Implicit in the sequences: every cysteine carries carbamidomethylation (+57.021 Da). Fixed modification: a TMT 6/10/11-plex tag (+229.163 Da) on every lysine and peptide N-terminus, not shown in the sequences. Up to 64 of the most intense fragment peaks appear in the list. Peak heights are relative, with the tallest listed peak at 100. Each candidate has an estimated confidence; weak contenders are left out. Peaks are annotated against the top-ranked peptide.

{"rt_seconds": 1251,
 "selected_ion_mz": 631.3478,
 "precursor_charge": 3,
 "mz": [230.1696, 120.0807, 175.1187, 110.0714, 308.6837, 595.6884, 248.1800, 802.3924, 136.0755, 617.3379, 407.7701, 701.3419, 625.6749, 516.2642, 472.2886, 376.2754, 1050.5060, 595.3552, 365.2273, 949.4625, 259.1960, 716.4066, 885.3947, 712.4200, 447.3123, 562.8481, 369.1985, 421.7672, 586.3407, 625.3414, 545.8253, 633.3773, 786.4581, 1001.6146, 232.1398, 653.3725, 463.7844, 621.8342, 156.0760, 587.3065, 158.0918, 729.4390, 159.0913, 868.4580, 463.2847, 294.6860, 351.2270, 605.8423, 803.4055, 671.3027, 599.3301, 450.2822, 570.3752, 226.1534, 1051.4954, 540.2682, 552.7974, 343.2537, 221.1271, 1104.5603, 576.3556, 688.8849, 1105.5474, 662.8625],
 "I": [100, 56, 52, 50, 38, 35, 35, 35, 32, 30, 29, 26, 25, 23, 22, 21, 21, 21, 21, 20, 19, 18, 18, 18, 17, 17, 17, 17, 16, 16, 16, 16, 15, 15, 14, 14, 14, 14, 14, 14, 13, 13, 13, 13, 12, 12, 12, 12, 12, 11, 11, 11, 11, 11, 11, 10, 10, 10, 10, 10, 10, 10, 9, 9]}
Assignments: 110.0714 -> imm. H, 120.0807 -> imm. F, 158.0918 -> y1-NH3, 175.1187 -> y1, 230.1696 -> intact tag, 232.1398 -> y2, 308.6837 -> b3++, 365.2273 -> b4++, 369.1985 -> y3, 421.7672 -> b5++, 463.2847 -> b6-H2O++, 463.7844 -> b6-NH3++, 472.2886 -> b6++, 516.2642 -> y4, 545.8253 -> b7++, 587.3065 -> y5, 599.3301 -> b3-NH3, 625.3414 -> p-H2O+++, 625.6749 -> p-NH3+++, 653.3725 -> b9++, 688.8849 -> b10++, 701.3419 -> y6, 712.4200 -> b4-NH3, 729.4390 -> b4, 802.3924 -> y7, 949.4625 -> y8, 1050.5060 -> y9
Best match: RTELITFTNAFHGR (very high)
Modified residues: only the fixed ones
Chemical formula: C82[13C]4H135N24[15N]O23
Mass error: -2.7 ppm
Matched intensity: 54%
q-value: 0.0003
Source protein: Acetylornithine aminotransferase (argD, A0A3T1CEM2)
Organism: Qipengyuania flava

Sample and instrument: Sample origin: Qipengyuania flava. Recorded for this sample: strain: 21-3; genome: CP032228; material: cells; genotype: wild type; medium: 2216E marine broth in artificial seawater. Protease used: trypsin. MS instrument: Q Exactive Plus | fragmentation: HCD.